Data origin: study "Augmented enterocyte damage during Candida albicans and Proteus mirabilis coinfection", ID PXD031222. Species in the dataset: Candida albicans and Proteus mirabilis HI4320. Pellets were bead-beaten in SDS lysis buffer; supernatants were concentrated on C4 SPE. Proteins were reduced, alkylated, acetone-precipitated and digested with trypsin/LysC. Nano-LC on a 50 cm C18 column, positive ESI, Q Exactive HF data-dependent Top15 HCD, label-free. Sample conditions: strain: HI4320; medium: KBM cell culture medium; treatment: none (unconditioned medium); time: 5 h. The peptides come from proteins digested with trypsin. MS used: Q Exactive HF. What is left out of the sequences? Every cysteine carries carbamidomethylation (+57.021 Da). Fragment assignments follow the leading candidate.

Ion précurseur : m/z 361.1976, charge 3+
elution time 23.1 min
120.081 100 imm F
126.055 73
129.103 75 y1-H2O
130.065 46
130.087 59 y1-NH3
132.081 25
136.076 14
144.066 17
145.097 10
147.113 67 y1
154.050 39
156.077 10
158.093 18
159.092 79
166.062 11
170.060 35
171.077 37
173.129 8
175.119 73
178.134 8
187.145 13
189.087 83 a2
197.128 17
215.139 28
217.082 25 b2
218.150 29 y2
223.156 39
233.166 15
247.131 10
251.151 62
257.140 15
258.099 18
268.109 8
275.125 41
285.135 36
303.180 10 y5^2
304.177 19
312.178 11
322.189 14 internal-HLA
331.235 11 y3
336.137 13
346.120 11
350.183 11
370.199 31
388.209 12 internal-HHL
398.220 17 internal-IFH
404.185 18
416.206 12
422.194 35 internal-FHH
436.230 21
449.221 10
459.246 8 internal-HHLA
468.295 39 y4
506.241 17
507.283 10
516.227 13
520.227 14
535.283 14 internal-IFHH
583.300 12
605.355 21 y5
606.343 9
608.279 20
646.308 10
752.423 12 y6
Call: SEIFHHLAK
Probability: 99%
Not ruled out: none close
Calculated mass: 1080.5716 Da | Mass error: -0.6 ppm | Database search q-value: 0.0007 | Neutral mass: 1080.571 Da | Order taken from the database: S1-E2